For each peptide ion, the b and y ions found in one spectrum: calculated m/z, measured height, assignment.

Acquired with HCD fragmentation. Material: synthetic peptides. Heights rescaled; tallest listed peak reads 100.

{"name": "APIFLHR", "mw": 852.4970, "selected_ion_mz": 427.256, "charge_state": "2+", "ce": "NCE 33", "mass_to_charge": [169.097, 175.119, 282.181, 312.178, 343.211, 391.737, 425.262, 572.330, 685.414, 782.467], "h": [18, 46, 6, 7, 4, 14, 23, 100, 57, 13], "label": ["b2", "y1", "b3", "y2", "y5++", "y6++", "y3", "y4", "y5", "y6"]}

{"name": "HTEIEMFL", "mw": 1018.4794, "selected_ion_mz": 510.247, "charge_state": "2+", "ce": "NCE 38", "mass_to_charge": [132.102, 239.114, 279.170, 368.156, 481.241, 610.283, 741.324], "h": [70, 87, 26, 100, 38, 91, 24], "label": ["y1", "b2", "y2", "b3", "b4", "b5", "b6"]}

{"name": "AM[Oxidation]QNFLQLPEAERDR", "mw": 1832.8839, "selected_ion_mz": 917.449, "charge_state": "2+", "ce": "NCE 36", "mass_to_charge": [175.119, 219.080, 290.146, 347.138, 436.715, 446.247, 461.181, 493.257, 557.286, 608.250, 613.828, 646.327, 687.362, 744.384, 808.413, 830.393, 872.422, 985.506, 1113.565, 1226.649], "h": [100, 14, 14, 7, 11, 11, 7, 7, 18, 18, 11, 25, 18, 18, 21, 14, 61, 14, 14, 14], "label": ["y1", "b2", "y2", "b3", "y7++", "y3", "b4", "y8++", "y9++", "b5", "y10++", "y5", "y11++", "y12++", "y13++", "b14++", "y7", "y8", "y9", "y10"]}

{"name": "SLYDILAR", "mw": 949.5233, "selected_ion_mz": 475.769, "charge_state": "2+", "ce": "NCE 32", "mass_to_charge": [175.119, 201.123, 246.156, 359.240, 472.324, 479.214, 587.351, 750.414, 863.499], "h": [10, 21, 6, 12, 38, 2, 49, 100, 1], "label": ["y1", "b2", "y2", "y3", "y4", "b4", "y5", "y6", "y7"]}

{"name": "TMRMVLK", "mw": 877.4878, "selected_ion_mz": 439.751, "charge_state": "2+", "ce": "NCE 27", "mass_to_charge": [147.113, 233.095, 260.197, 260.622, 310.156, 366.698, 389.197, 490.306, 520.237, 619.305, 646.407, 732.390, 777.447], "h": [59, 2, 20, 3, 6, 2, 4, 1, 9, 72, 7, 100, 3], "label": ["y1", "b2", "y2", "b4++", "b5++", "b6++", "b3", "y4", "b4", "b5", "y5", "b6", "y6"]}

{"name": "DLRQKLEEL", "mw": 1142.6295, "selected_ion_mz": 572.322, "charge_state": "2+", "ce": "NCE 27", "mass_to_charge": [132.102, 229.118, 261.145, 377.732, 385.219, 390.187, 442.253, 458.267, 503.271, 506.775, 513.278, 514.809, 631.366, 641.373, 754.457, 759.425, 883.500, 1012.542], "h": [10, 3, 9, 5, 6, 7, 30, 8, 4, 74, 6, 100, 3, 23, 30, 2, 35, 4], "label": ["y1", "b2", "y2", "b6++", "b3", "y3", "b7++", "y7++", "y4", "b8++", "b4", "y8++", "y5", "b5", "b6", "y6", "b7", "b8"]}